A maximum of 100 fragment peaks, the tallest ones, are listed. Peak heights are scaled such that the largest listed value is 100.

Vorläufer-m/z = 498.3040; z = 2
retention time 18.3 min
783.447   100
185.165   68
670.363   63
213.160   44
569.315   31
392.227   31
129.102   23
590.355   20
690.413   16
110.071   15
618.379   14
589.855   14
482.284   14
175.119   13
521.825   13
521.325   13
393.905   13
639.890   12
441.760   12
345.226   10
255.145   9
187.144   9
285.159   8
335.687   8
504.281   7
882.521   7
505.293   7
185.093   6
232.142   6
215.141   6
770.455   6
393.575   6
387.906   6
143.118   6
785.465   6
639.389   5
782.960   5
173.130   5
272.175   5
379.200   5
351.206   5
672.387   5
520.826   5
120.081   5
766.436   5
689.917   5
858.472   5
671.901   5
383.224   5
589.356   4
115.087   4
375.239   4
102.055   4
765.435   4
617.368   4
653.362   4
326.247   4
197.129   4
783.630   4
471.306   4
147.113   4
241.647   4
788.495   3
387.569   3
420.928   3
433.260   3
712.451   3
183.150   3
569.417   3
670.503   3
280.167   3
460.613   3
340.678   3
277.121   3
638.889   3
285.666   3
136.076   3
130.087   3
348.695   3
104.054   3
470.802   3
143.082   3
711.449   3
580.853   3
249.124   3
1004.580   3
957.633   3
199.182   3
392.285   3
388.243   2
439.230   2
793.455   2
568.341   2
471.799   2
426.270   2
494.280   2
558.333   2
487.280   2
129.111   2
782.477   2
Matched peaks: {"175.119": "y1", "232.142": "y2", "345.226": "y3", "482.284": "y4", "241.647": "y4(2+)", "569.315": "y5", "285.159": "y5(2+)", "670.363": "y6", "335.687": "y6(2+)", "783.447": "y7", "392.227": "y7(2+)", "882.521": "y8", "441.760": "y8(2+)", "213.160": "b2", "326.247": "b3", "765.435": "y7-18", "383.224": "y7-18(2+)", "185.165": "a2", "187.144": "internal-LT-28", "197.129": "internal-LT-18", "215.141": "internal-LT", "439.230": "internal-LTSH", "110.071": "imm(H)"}
Proposed peptide: LVLTSHLGR [near certain]
Mods: none; Elemental formula: C44H78N14O12; Error: +1.1 ppm; Matched intensity: 54%; Bond coverage: 8 of 8; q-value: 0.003; Source protein: Phosphoglycerate kinase (pgk, B2UKW8); Residues: 54-62; Species: Akkermansia muciniphila; Residues the ladder does not order: none

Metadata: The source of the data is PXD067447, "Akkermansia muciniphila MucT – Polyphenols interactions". The specimen is from Akkermansia muciniphila ATCC BAA-835. Experimental condition: strain: MucT (ATCC BAA-835); material: cells; medium: basal medium; treatment: vehicle control; time: 12 h. Proteins were cut into peptides with trypsin. MS instrument: Orbitrap Exploris 480 | fragmentation: HCD.